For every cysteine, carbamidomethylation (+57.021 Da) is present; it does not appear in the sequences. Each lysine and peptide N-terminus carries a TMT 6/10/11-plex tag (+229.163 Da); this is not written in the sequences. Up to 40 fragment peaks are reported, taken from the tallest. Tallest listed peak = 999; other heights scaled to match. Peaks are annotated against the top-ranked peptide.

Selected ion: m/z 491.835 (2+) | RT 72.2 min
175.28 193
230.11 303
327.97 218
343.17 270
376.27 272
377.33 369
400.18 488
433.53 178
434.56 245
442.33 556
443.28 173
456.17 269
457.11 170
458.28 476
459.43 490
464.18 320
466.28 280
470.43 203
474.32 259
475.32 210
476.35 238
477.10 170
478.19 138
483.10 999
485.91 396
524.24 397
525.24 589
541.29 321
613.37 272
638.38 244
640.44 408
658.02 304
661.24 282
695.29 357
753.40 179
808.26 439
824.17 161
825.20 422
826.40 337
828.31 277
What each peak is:
175.28: y1
343.17: b1
442.33: b2
443.28: b2 13C
483.10: precursor-18^2+
541.29: y5
638.38: b4
640.44: y6
695.29: b5
Rank 1: LVPVGLR [more likely than not, 75%]

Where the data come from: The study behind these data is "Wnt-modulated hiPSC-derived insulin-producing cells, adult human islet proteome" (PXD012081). The sample analysed here came from Homo sapiens. Recorded for this sample: run type: fraction series; material: hiPSC-derived pancreatic endocrine cells and adult pancreatic islets (mixed in TMT pool); extract: basic pH reversed-phase peptide fraction. Protease: trypsin. Peptides were fragmented with CID and the spectra were recorded on Orbitrap Fusion. Fragment tolerance: 0.5 m/z.